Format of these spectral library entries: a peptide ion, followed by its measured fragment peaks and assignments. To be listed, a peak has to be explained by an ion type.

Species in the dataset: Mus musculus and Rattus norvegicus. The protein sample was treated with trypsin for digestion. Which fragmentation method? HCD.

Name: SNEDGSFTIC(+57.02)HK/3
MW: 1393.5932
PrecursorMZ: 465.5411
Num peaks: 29
102.06 9 immonium E
110.07 40 immonium H
120.08 100 immonium F
129.10 53 y(1)-18
130.09 22 y(1)-17
145.06 10 int(GS)
147.11 22 y(1)
173.06 6 int(DG)
185.06 31 b(2)-17
187.15 9 int(TI-28)
202.08 25 b(2)
215.14 6 int(TI)
216.10 7 int(NE-28)
244.09 7 int(NE)
266.16 19 y(2)-18
284.17 40 y(2)
298.10 25 int(C(+57.02)H)
314.10 11 b(3)-17
403.21 14 y(6)^2
444.20 65 y(3)
446.72 7 y(7)^2
475.23 12 y(8)^2
557.29 45 y(4)
588.26 17 y(10)-18^2
640.32 9 y(5)-18
658.34 71 y(5)
787.40 8 y(6)-18
805.40 29 y(6)
949.47 7 y(8)
How sure: 99%

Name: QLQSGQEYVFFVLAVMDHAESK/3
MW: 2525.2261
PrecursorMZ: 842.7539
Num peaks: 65
101.07 26 a(1)
110.07 5 immonium H
120.08 100 immonium F
129.10 6 y(1)-18
136.08 25 immonium Y
147.11 4 y(1)
185.13 4 int(LA)
185.17 3 int(VL-28)
186.09 7 int(GQ)
213.16 3 int(VL)
214.16 40 a(2)
216.10 5 int(QS)
219.15 6 int(VF-28)
224.14 8 b(2)-18
225.12 15 b(2)-17
234.15 15 y(2)
235.14 5 int(YV-28)
242.15 20 b(2)
247.15 8 int(VF)
255.11 4 int(QSG-18)
258.11 6 int(QE)
263.14 3 int(YV)
267.15 8 int(FF-28)
273.12 7 int(QSG)
284.20 4 int(VLA)
293.11 5 int(EY)
295.15 9 int(FF)
315.13 6 int(GQE)
345.18 4 y(3)-18
352.20 8 b(3)-18
353.18 23 b(3)-17
363.19 4 y(3)
370.21 8 b(3)
392.18 4 int(EYV)
394.21 7 int(VFF)
402.16 6 int(SGQE)
434.22 9 y(4)
440.22 4 b(4)-17
458.71 9 y(8)^2
494.24 5 y(9)^2
550.78 4 y(10)^2
571.28 35 y(5)
686.31 16 y(6)
753.36 10 b(7)-18
754.33 16 b(7)-17
799.34 3 y(7)-18
817.35 34 y(7)
898.41 3 y(8)-18
916.42 50 y(8)
934.43 10 b(8)
969.45 5 y(9)-18
987.46 56 y(9)
1015.49 18 b(9)-18
1033.50 12 b(9)
1082.53 4 b(19)^2
1100.54 43 y(10)
1134.54 3 y(20)-17^2
1162.55 14 b(10)-18
1180.57 7 b(10)
1199.61 18 y(11)
1309.62 6 b(11)-18
1310.61 5 b(11)-17
1346.69 14 y(12)
1347.69 15 y(12) 13C
1493.76 15 y(13)
How sure: 99%